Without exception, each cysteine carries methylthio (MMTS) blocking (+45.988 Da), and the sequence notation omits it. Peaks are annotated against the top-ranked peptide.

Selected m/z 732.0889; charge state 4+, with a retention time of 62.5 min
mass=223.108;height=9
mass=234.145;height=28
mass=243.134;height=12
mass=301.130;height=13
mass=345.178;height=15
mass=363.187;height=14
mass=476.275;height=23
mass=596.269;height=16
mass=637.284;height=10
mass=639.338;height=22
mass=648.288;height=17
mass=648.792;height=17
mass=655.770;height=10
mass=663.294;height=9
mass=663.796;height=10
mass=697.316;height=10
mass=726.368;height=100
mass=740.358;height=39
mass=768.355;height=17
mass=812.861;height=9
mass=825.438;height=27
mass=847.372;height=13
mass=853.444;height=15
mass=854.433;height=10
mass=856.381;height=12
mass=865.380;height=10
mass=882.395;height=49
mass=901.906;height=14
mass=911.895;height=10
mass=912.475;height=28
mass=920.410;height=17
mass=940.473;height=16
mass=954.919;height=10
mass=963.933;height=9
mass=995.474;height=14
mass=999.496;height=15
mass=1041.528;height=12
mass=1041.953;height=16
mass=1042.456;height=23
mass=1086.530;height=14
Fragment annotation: 234.145: y2 | 243.134: b2 | 345.178: y3-H2O | 363.187: y3 | 476.275: y4 | 596.269: b5 | 639.338: y5 | 697.316: b6 | 726.368: y6 | 740.358: a7 | 768.355: b7 | 812.861: b14²⁺ | 825.438: y7 | 847.372: b15-H2O²⁺ | 856.381: b15²⁺ | 865.380: b8-NH3 | 882.395: b8 | 901.906: y16²⁺ | 911.895: b16-NH3²⁺ | 912.475: y8 | 920.410: b16²⁺ | 954.919: b17-H2O²⁺ | 963.933: b17²⁺ | 995.474: b9 | 999.496: y9 | 1041.953: b19-H2O²⁺ | 1042.456: b19-NH3²⁺ | 1086.530: y10
Suggested sequence: IESHETANLQDDRN(deam)SQSSSVSYLESK (0.85)
Modified residues: deamidation on N14
Monoisotopic mass: 2924.3272 Da
Precursor mass error: -0.2 ppm
Protein: PHD finger protein 3 (PHF3, Q92576)
Species: Homo sapiens
Precursor neutral mass: 2924.326 Da
Order not fixed by the main ion series: I1-E2, S3-E5, D11-N14, S25-K26

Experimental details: organism=Homo sapiens. Sample conditions: strain: HEK293T; material: cells (anti-FLAG immunoprecipitate); time: 48 h after transfection; extract: glycine eluate, trypsin digest. Peptides were produced with trypsin as the protease. Instrument used: Q Exactive. Fragmentation used: HCD.